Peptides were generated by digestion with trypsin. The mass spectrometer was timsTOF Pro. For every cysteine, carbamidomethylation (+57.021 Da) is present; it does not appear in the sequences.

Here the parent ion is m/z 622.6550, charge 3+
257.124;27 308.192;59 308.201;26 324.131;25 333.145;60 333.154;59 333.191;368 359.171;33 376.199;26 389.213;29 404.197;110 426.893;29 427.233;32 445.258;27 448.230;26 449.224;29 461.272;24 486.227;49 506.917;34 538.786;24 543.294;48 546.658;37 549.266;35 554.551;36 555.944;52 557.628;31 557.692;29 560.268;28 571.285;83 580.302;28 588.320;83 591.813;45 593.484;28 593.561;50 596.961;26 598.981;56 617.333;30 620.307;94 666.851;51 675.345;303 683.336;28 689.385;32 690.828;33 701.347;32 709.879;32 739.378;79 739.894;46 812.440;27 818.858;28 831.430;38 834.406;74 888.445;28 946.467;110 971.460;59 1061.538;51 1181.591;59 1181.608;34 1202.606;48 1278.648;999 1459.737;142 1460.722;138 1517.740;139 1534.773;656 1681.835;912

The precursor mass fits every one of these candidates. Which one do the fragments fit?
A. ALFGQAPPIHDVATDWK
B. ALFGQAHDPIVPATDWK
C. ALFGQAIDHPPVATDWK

(A)
The number of matched b and y ions is 15 for A, 11 for B and 11 for C.

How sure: 99%
Assigned peaks:
257.12 → int. GQA
333.15 → int. FGQ
333.19 → y_2
389.21 → b_4
404.20 → int. FGQA
445.26 → int. PPIH
486.23 → y_8^2
549.27 → y_4
571.29 → b_6-NH3
588.32 → b_6
598.98 → y_16^3
620.31 → y_5
675.35 → y_12^2
709.88 → b_14^2
739.38 → y_13^2
834.41 → y_7
971.46 → y_8
1181.59 → y_10
1278.65 → y_11
1459.74 → y_13-H2O
1460.72 → y_13-NH3
1517.74 → y_14-NH3
1534.77 → y_14
1681.84 → y_15